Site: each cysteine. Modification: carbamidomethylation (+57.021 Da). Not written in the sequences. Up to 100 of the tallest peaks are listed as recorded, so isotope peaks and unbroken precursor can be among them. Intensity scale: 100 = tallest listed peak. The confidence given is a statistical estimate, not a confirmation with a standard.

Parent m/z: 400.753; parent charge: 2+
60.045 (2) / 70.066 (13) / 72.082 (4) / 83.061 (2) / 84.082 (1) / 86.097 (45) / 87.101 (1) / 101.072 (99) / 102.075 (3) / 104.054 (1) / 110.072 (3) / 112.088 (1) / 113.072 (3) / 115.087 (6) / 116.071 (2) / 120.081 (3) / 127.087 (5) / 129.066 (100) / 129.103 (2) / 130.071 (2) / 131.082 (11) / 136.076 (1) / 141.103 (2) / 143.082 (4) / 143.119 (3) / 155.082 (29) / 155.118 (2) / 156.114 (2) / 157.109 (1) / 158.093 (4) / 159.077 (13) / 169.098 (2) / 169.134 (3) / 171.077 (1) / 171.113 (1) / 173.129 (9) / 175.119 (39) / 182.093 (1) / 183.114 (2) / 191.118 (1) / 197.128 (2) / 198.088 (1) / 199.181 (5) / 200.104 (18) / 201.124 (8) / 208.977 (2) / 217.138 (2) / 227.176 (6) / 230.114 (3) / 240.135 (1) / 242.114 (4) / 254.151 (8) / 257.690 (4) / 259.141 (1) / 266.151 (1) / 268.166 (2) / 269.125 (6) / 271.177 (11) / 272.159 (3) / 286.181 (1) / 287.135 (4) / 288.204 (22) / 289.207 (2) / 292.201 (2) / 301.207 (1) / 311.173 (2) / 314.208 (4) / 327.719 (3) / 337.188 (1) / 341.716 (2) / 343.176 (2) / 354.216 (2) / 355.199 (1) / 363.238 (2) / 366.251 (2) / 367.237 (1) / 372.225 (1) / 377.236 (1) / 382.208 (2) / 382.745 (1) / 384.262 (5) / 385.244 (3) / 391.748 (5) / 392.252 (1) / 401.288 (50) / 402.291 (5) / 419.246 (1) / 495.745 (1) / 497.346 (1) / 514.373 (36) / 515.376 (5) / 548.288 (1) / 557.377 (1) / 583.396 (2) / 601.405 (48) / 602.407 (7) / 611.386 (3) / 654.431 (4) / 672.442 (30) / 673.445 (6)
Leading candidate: GAASLLLR - near certain, 99%
Backbone bonds with an ion: 5 of 7; Neutral mass: 799.491 Da
Assigned peaks: 175.119 y(1)+, 288.204 y(2)+, 514.373 y(4)+, 257.690 y(4)++, 601.405 y(5)+, 301.207 y(5)++, 672.442 y(6)+, 129.066 b(2)+, 200.104 b(3)+, 287.135 b(4)+, 157.109 y(1)-H2O+, 158.093 y(1)-NH3+, 271.177 y(2)-NH3+, 384.262 y(3)-NH3+, 497.346 y(4)-NH3+, 583.396 y(5)-H2O+, 292.201 y(5)-H2O++, 654.431 y(6)-H2O+, 327.719 y(6)-H2O++, 363.238 y(7)-H2O++, 182.093 b(3)-H2O+, 269.125 b(4)-H2O+, 382.208 b(5)-H2O+, 101.072 a(2)+, 259.141 a(4)+, 391.748 precursor-H2O++, 115.087 internal AA-CO, 131.082 internal AS-CO, 143.082 internal AA, 159.077 internal AS, 173.129 internal SL-CO, 183.114 internal SL-H2O, 199.181 internal LL-CO, 201.124 internal SL, 227.176 internal LL, 230.114 internal AAS, 254.151 internal ASL-H2O, 272.159 internal ASL, 314.208 internal SLL, 385.244 internal ASLL, 60.045 imm. S, 86.097 imm. L/I, 112.088 imm. R-NH3, 87.101 imm. L/I 13C, 102.075 a(2)+ 13C, 130.071 b(2)+ 13C, 289.207 y(2)+ 13C, 392.252 precursor-H2O++ 13C, 515.376 y(4)+ 13C, 602.407 y(5)+ 13C, 673.445 y(6)+ 13C

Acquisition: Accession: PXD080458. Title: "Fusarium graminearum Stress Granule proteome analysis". The specimen is from Fusarium graminearum. Sample conditions: extract: stress granule-enriched fraction. The protease here was trypsin. Source instrument: Q Exactive.